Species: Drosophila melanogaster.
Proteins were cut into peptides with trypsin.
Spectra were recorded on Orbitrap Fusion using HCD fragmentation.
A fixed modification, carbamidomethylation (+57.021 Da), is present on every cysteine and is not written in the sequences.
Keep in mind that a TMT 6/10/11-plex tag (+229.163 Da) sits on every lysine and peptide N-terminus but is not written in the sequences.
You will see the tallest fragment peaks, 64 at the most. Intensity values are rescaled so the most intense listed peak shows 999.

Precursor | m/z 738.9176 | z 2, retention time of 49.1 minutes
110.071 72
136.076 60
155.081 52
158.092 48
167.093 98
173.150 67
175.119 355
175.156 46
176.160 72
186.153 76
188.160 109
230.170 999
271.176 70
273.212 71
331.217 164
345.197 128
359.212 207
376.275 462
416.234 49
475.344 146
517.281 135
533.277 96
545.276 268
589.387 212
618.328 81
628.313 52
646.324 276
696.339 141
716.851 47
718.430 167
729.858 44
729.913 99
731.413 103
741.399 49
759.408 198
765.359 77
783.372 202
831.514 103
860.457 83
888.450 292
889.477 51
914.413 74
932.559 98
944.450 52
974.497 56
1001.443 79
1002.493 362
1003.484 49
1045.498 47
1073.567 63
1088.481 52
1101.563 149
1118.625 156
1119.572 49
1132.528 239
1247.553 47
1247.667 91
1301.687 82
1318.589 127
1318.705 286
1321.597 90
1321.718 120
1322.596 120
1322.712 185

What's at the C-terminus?
K = lysine.

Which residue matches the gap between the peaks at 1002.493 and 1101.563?
Peak-to-peak difference 99.070; matches valine (V), residue mass 99.068.

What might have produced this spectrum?
EGETLENVK
Certainty: secure, 99%
Other candidates: none close

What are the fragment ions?
376.275 y1, 475.344 y2, 589.387 y3, 718.430 y4, 831.514 y5, 932.559 y6, 1118.625 y8, 359.212 b1, 416.234 b2, 545.276 b3, 646.324 b4, 759.408 b5, 888.450 b6, 1002.493 b7, 1101.563 b8, 628.313 b4-H2O, 741.399 b5-H2O, 331.217 a1, 517.281 a3, 618.328 a4, 731.413 a5, 860.457 a6, 974.497 a7, 1073.567 a8, 729.913 p-H2O++, 230.170 tag ion

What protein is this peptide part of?
Lysine--tRNA ligase (Aats-lys-RC, G7H7Z0), residues 133 to 141; it is shared, with other genes numbering 1.